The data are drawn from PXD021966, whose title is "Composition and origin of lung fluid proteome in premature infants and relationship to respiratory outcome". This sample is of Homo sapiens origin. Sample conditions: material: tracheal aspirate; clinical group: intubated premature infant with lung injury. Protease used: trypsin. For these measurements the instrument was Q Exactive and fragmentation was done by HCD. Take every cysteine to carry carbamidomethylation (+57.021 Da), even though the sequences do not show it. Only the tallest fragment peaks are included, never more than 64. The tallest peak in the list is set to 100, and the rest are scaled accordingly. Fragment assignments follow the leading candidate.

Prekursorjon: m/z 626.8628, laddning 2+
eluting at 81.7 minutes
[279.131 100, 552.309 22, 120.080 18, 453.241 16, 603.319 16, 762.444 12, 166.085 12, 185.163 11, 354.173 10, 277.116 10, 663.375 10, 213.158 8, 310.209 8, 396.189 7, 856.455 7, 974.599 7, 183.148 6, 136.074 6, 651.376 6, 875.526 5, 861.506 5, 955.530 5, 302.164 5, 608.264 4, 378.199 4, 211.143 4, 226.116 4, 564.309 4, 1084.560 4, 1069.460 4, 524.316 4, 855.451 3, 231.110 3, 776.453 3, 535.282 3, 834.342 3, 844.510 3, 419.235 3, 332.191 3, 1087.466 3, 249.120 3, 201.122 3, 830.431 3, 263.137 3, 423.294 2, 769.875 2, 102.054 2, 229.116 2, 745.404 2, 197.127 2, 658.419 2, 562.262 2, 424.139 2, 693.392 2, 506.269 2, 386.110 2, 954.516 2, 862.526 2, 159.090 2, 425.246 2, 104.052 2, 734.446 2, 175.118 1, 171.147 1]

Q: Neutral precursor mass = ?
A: 1251.711 Da, found by subtracting 1.00728 from the m/z and multiplying the difference by 2.

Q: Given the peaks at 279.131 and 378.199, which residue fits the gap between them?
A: Subtraction gives 99.068, which matches the residue mass of valine (V) (99.068).

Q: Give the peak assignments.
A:
279.131  y2
378.199  y3
830.431  y7
213.158  b2
310.209  b3
423.294  b4
776.453  b7
875.526  b8
974.599  b9
185.163  a2
354.173  internal-PQQ
453.241  internal-PQQV
552.309  internal-PQQVV
564.309  internal-PIPQQ
663.375  internal-PIPQQV
136.074  immonium Y

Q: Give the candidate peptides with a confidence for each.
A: VLPIPQQVVPY
Confidence: confident

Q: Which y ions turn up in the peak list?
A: y2, y3 and y7.

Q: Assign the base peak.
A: m/z 279.131 = y2; the last 2 residues (PY), charge 1+.

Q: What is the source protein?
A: Beta-casein (CSN2, P05814), residues 176 to 186.